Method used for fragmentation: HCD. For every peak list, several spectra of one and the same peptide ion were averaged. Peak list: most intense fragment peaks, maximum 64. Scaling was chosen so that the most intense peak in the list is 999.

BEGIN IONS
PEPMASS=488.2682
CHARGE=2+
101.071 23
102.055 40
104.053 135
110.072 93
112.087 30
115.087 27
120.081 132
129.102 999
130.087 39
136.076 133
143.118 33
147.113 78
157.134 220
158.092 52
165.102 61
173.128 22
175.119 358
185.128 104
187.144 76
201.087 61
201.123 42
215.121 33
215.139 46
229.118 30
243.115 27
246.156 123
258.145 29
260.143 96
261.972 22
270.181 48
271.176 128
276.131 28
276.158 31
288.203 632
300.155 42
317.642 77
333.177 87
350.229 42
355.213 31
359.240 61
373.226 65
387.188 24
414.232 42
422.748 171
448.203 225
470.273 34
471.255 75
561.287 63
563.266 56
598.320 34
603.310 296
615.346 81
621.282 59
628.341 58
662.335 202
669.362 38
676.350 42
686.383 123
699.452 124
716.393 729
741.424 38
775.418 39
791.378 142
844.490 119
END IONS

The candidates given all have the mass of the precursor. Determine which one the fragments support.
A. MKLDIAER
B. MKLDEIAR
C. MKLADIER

Answer: B
Matches among the b and y ions: 7 for A, 9 for B and 7 for C.

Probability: 0.99
Peak assignments: 102.055 Imm-E | 104.053 Imm-M | 112.087 Imm-R-NH3 | 158.092 y1-NH3 | 175.119 y1 | 243.115 b2-NH3 | 246.156 y2 | 260.143 b2 | 355.213 b3-H2O | 359.240 y3 | 373.226 b3 | 414.232 y7-NH3++ | 422.748 y7++ | 470.273 y4-H2O | 471.255 y4-NH3 | 603.310 y5 | 716.393 y6 | 844.490 y7